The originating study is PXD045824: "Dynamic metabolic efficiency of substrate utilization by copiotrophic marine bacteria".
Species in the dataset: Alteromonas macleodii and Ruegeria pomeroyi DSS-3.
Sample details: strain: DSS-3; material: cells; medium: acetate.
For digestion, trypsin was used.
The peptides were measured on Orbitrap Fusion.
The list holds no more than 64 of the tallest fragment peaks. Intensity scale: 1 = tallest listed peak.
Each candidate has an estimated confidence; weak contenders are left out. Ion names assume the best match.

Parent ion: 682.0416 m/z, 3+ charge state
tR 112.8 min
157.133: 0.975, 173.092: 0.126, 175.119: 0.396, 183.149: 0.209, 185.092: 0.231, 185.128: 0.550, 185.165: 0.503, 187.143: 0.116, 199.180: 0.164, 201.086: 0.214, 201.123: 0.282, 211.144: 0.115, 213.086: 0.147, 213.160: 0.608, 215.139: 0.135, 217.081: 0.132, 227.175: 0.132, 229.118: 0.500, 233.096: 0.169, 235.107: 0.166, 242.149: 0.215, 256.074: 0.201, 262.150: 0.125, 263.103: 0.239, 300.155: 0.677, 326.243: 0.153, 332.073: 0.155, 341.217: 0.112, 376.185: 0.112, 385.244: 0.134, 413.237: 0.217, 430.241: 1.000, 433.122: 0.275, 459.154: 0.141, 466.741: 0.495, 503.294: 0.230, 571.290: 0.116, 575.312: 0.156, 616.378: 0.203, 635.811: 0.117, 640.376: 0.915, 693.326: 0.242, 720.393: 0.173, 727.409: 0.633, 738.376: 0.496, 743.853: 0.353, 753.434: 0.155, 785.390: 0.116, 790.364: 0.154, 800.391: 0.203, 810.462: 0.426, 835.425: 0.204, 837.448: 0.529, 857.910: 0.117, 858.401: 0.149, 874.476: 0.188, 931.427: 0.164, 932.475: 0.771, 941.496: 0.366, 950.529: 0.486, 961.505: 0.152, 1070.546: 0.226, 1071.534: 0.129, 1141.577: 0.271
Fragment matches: {"175.12": "y1 +R", "430.24": "y4 +PTG", "640.38": "y6 +PI", "727.41": "y7 +S", "874.48": "y8 +F", "961.51": "y9 +S", "213.16": "b2 +VL", "326.24": "b3 +I", "185.17": "a2", "242.15": "int(IAG)"}
Peptide call: VLIAGLATETNSFSPIPTGR
Certainty: 90%
Theoretical neutral mass: 2043.1001 Da
Explained intensity: 26%
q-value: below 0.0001
Protein: Microcystinase C (SPO1209, Q5LU49)
Location: 3-22
Measured neutral mass: 2043.103 Da
Apparently also in the isolation window: ALFDLTDEAEMGHIQLSR, charge 3, m/z 682.67; its peaks: b2 185.13, y2 262.15, y4 503.29, y5 616.38, y6 753.43, y7 810.46, y8 941.50, y9 1070.55, y10 1141.58